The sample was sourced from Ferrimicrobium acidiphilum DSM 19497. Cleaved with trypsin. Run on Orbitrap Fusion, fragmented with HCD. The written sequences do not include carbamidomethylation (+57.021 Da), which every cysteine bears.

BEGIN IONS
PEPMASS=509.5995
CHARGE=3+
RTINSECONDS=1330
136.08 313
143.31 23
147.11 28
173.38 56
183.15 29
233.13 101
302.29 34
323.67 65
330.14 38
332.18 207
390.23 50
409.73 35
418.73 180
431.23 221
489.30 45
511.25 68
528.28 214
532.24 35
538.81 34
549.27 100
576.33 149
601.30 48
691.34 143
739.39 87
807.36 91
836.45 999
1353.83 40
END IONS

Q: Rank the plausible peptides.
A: {"SKTNPYPYSVTAAK": "99%"}

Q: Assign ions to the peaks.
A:
147.11: y1 +K
390.23: y4 +TAA
489.30: y5 +V
576.33: y6 +S
739.39: y7 +Y
836.45: y8 +P
418.73: y8++
431.23: b4
528.28: b5 +P
691.34: b6 +Y
409.73: y8-H2O++
511.25: b5-NH3
136.08: imm. Y

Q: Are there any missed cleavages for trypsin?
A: 1; cleavage was missed after K2.

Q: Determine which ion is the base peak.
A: The ion y8 gives the peak at m/z 836.45; it corresponds to the last 8 residues (PYSVTAAK), charge 1+.

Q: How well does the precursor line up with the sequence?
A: That is an error of -0.6 ppm, since the calculated m/z is 509.5998.